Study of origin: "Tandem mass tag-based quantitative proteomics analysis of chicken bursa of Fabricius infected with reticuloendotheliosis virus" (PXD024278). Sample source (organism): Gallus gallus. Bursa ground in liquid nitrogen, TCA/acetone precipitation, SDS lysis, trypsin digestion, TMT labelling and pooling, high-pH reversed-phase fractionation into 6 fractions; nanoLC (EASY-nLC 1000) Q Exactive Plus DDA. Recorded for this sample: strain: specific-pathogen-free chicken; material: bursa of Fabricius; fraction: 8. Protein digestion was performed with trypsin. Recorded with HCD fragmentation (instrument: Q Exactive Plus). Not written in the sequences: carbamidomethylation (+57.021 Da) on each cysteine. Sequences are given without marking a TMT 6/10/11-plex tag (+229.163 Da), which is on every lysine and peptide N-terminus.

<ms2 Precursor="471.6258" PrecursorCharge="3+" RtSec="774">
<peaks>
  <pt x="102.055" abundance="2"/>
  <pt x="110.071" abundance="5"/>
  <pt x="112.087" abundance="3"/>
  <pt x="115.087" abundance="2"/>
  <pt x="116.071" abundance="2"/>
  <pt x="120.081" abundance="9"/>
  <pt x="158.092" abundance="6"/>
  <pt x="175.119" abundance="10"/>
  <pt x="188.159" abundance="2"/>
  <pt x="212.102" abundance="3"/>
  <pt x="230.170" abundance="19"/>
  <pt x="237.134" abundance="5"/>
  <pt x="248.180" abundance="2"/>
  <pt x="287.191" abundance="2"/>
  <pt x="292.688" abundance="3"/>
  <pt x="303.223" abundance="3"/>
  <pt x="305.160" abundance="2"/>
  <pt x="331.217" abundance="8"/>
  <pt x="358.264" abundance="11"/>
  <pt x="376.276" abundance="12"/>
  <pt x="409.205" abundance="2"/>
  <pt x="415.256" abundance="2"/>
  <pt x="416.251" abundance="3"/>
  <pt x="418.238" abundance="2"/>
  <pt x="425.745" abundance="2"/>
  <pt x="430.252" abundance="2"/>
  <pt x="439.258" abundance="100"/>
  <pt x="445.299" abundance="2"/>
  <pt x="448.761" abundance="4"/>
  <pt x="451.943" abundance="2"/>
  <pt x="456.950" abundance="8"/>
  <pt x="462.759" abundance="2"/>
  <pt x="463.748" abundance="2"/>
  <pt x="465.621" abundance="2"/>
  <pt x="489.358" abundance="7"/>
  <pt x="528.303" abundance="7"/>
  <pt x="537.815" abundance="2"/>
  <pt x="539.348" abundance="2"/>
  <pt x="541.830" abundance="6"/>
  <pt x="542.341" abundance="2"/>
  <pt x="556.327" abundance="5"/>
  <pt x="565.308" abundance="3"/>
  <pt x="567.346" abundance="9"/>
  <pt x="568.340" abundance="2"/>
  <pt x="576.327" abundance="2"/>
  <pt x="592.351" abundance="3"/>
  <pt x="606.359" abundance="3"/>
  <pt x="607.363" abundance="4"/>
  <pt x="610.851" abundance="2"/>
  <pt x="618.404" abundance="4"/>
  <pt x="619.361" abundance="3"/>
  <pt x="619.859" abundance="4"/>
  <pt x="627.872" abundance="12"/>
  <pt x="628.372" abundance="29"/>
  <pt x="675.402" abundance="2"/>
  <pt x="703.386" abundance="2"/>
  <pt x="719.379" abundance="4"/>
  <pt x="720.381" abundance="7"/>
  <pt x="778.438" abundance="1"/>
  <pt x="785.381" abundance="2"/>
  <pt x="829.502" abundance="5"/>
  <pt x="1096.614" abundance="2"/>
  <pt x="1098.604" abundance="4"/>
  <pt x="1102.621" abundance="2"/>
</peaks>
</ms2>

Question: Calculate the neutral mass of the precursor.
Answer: 1411.856 Da; that is (m/z − 1.00728) times 3.

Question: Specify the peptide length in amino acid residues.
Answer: Number of residues: 8.

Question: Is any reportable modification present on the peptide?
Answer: The answer is no.

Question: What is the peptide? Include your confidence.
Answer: TPRPNELK [confident]

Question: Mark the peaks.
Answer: immonium E 102.055 | immonium R-NH3 112.087 | cleaved tag 230.170 | b3++ 292.688 | a1 303.223 | b1 331.217 | y1-H2O 358.264 | y1 376.276 | y5++ 415.256 | b6++ 462.759 | parent-H2O+++ 465.621 | y2 489.358 | y7++ 541.830 | b3-NH3 567.346 | y3 618.404 | b5-NH3 778.438 | y5 829.502

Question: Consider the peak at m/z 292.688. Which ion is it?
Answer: m/z 292.688 = b3++; the first 3 residues (TPR), charge 2+.